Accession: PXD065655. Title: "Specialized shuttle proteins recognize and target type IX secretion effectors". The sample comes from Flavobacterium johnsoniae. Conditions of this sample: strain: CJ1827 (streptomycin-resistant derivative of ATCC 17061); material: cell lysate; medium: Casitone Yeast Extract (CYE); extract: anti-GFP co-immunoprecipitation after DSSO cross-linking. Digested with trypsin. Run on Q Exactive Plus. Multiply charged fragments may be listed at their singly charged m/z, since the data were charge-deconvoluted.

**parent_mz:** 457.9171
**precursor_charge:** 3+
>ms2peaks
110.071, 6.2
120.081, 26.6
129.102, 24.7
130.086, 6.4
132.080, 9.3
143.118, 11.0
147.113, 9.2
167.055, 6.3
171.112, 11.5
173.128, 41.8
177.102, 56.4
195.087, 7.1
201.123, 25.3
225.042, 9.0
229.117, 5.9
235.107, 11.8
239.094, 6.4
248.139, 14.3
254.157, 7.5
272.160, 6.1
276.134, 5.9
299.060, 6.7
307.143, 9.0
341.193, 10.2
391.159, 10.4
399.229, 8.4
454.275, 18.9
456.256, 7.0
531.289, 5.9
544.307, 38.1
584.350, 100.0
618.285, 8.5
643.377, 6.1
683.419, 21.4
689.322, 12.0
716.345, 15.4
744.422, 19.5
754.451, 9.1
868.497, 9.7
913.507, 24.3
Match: [Carbamidomethyl]-FADLNAVPRPSK 70%
Marked peaks:
immonium F: 120.081
y1-H2O: 129.102
y1-NH3: 130.086
internal-AV-CO: 143.118
y1: 147.113
internal-AV: 171.112
a1: 177.102
internal-DL-CO: 201.123
internal-DL: 229.117
a2: 248.139
b2: 276.134
internal-RPS: 341.193
b3: 391.159
y5: 584.350
b5: 618.285
y6: 683.419
b6: 689.322
y7: 754.451
y8: 868.497